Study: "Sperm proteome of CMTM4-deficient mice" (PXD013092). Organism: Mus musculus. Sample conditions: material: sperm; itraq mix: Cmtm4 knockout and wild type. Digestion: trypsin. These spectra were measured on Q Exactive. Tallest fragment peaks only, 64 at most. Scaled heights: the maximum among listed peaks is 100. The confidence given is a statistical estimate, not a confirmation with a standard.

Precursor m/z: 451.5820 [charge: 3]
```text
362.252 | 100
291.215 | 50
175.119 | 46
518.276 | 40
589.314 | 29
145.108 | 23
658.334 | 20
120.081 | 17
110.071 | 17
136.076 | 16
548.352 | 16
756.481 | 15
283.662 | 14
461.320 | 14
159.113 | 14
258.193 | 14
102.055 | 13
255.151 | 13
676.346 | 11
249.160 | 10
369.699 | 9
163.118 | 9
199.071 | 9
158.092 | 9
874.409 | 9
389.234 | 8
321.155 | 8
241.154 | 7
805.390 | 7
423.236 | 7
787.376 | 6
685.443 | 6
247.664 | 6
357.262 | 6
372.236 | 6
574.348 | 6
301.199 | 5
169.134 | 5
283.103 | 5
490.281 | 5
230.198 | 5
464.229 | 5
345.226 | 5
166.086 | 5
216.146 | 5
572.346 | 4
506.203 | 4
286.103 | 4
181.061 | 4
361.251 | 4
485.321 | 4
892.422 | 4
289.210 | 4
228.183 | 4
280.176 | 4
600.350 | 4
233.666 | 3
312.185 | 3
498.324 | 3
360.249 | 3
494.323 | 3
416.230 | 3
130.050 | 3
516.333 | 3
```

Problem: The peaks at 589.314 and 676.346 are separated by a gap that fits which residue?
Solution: Measured gap 87.032 versus residue mass 87.032: a match to serine (S).

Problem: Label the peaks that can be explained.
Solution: 291.215 (y1); 362.252 (y2); 461.320 (y3); 548.352 (y4); 258.193 (b1); 389.234 (b2); 518.276 (b3); 589.314 (b4); 676.346 (b5); 805.390 (b6); 892.422 (b7); 345.226 (y2-NH3); 658.334 (b5-H2O); 787.376 (b6-H2O); 874.409 (b7-H2O); 230.198 (a1); 490.281 (a3); 102.055 (imm(E)); 145.108 (whole tag)

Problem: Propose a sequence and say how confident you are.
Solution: [iTRAQ4plex]-LMEASESVAK[iTRAQ4plex] (prob. 0.99)

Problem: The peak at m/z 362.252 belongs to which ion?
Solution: The signal at m/z 362.252 corresponds to y2, namely the last 2 residues (AK), charge 1+.

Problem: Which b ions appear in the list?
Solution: b1, b2, b3, b4, b5, b6 and b7.

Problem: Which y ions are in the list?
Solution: y1, y2, y3 and y4.

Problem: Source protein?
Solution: Dynein axonemal heavy chain 8 (Dnah8, Q91XQ0), residues 3315 to 3324.